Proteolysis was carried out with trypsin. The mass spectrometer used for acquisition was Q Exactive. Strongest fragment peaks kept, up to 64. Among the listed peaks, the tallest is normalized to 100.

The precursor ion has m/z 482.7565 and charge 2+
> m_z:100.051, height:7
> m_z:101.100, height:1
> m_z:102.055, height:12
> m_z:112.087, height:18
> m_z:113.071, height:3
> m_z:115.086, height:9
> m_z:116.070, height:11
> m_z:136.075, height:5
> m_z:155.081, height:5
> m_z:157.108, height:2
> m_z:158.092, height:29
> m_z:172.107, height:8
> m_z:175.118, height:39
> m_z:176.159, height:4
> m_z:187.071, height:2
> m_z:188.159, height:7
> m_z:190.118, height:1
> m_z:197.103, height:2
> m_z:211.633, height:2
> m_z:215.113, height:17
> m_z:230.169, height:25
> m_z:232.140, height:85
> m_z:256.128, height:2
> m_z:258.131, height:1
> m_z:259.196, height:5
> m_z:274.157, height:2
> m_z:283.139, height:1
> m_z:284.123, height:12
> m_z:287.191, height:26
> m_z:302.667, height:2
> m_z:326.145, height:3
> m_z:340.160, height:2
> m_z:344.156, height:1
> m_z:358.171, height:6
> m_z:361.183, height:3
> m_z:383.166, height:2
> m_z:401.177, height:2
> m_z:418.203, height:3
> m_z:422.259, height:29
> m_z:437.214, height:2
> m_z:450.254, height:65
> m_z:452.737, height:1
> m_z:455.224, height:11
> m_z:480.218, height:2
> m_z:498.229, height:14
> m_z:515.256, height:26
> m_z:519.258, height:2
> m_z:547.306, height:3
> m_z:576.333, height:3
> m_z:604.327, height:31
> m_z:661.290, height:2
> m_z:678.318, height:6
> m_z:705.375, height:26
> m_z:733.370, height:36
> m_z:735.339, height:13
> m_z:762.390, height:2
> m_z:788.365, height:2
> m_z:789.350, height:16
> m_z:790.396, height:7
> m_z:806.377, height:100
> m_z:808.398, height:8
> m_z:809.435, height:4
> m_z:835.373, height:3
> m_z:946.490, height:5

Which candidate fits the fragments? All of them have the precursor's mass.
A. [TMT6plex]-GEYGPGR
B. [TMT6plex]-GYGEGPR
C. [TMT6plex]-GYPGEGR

Candidate C: [TMT6plex]-GYPGEGR.

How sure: 99%
Marked peaks: 175.118 y1, 232.140 y2, 361.183 y3, 418.203 y4, 515.256 y5, 258.131 y5++, 678.318 y6, 287.191 b1, 450.254 b2, 547.306 b3, 604.327 b4, 733.370 b5, 790.396 b6, 157.108 y1-H2O, 158.092 y1-NH3, 215.113 y2-NH3, 344.156 y3-NH3, 401.177 y4-NH3, 498.229 y5-NH3, 661.290 y6-NH3, 259.196 a1, 422.259 a2, 576.333 a4, 705.375 a5, 155.081 int. PG, 187.071 int. GE, 284.123 int. PGE, 102.055 imm(E), 112.087 imm(R-NH3), 136.075 imm(Y), 230.169 cleaved tag